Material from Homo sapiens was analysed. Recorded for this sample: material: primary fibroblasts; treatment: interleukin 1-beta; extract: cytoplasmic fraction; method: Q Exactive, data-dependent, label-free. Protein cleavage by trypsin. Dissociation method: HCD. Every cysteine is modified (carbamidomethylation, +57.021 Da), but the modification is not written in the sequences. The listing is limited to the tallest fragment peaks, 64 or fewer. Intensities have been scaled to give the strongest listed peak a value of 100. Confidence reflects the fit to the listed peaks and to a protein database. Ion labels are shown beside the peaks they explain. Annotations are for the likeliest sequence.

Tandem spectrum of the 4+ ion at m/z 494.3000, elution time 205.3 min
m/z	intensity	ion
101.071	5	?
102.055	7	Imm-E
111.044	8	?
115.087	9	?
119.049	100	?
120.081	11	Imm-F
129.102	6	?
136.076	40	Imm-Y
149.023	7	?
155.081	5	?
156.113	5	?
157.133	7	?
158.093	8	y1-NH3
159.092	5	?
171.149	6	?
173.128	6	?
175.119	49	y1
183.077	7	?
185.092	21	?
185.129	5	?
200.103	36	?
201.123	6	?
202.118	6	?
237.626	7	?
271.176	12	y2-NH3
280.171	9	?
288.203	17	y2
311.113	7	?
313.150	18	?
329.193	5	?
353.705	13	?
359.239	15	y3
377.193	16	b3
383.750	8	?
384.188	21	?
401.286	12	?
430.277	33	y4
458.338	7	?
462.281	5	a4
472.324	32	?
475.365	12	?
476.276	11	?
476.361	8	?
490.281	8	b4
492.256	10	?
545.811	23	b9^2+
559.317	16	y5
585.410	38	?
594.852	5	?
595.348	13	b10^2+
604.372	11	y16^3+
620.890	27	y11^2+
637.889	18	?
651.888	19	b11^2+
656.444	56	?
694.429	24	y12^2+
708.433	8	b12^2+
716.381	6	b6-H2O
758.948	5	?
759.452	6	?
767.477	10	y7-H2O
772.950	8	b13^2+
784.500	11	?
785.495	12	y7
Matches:
#1 YGRLPFSIRVLLEAAIR, 90%
Formula: C92H152N26O22; Error: +6.8 ppm; Matched intensity: 41%; Bond coverage: 13 of 16; Protein match: Cytoplasmic aconitate hydratase (ACO1, P21399); Position in protein: 32-48; Measured neutral mass: 1973.171 Da; Residues whose order the peaks leave open: G2-R3, S7-R9